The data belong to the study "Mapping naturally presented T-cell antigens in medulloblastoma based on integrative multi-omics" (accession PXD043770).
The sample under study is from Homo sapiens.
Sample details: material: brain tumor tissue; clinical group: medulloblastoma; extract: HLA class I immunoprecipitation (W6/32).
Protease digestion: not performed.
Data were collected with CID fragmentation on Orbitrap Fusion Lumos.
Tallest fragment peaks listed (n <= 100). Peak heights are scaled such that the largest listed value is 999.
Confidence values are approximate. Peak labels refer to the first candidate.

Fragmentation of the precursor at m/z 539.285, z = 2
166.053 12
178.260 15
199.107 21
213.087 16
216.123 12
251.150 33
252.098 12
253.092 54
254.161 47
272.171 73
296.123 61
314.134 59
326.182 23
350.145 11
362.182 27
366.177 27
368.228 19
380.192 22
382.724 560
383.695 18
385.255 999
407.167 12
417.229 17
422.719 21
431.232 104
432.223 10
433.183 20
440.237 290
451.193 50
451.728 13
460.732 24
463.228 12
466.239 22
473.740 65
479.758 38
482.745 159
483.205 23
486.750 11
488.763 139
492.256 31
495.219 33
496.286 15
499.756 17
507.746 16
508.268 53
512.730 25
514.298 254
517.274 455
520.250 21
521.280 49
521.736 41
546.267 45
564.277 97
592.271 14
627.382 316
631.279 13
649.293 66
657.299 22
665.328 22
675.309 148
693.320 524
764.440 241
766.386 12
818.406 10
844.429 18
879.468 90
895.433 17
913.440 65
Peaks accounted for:
* 385.255 = y3 +PRL
* 514.298 = y4 +E
* 627.382 = y5 +L
* 764.440 = y6 +H
* 382.724 = y6^2
* 879.468 = y7 +D
* 440.237 = y7^2
* 488.763 = y8^2 +P
* 199.107 = b2 +TP
* 314.134 = b3 +D
* 451.193 = b4 +H
* 564.277 = b5 +L
* 693.320 = b6 +E
* 473.740 = b8^2 +PR
* 368.228 = y3-NH3
* 496.286 = y4-H2O
* 431.232 = y7-H2O^2
* 479.758 = y8-H2O^2
* 296.123 = b3-H2O
* 433.183 = b4-H2O
* 546.267 = b5-H2O
* 675.309 = b6-H2O
* 665.328 = a6
* 213.087 = internal PD
* 251.150 = internal HL
* 253.092 = internal DH
* 254.161 = internal PR
* 350.145 = internal PDH
* 362.182 = internal HLE-H2O
* 366.177 = internal DHL
* 380.192 = internal HLE
* 463.228 = internal PDHL
* 495.219 = internal DHLE
* 592.271 = internal PDHLE
Candidate sequences:
* TPDHLEPRL: 0.99
Modifications: none
Calculated monoisotopic mass: 1076.5615 Da
Cleavages seen: 7 of 8
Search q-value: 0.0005
Observed mass: 1076.555 Da
Order taken from the database: P7-R8